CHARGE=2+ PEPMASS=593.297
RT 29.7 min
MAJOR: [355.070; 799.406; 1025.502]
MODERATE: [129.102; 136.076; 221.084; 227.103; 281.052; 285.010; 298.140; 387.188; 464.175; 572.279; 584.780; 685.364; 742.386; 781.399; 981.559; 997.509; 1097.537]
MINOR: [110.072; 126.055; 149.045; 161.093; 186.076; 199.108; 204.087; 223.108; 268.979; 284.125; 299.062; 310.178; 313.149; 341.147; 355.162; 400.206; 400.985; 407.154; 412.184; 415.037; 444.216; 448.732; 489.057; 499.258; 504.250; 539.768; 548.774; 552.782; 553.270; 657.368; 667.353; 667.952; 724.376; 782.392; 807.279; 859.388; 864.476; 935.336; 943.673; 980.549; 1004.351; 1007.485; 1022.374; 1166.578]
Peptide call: ESRAQLGGPEAA
Posterior probability: 0.99
Modifications: none
Molecular formula: C48H80N16O19
Calculated monoisotopic mass: 1184.5786 Da
Backbone bonds with an ion: 8 of 11
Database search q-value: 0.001
Protein: Heat shock protein beta-1 (HSPB1, P04792)
Position in protein: 186-197
Organism: Homo sapiens
Observed mass: 1184.579 Da
Order not fixed by the main ion series: E1-A4
Interpreted peaks: y2 161.093; GPE internal 284.125; PEA internal 298.140; GGPE internal 341.147; GPEA internal 355.162; y4 387.188; b8++ 400.206; b4 444.216; b9++ 448.732; b10-H2O++ 504.250; b11-H2O++ 539.768; b11++ 548.774; b5 572.279; p-NH3++ 584.780; a6 657.368; b6-H2O 667.353; b6 685.364; b7-H2O 724.376; b7 742.386; b8-H2O 781.399; b8 799.406; a10 997.509; b10-H2O 1007.485; b10 1025.502

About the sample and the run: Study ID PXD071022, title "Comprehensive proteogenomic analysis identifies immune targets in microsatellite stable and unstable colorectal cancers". Species: Homo sapiens. Recorded for this sample: material: primary tumor tissue (colon); clinical group: colorectal adenocarcinoma; extract: HLA class I peptides (W6/32 immunoprecipitation). No protease was added before measurement. Acquisition was done on Orbitrap Ascend.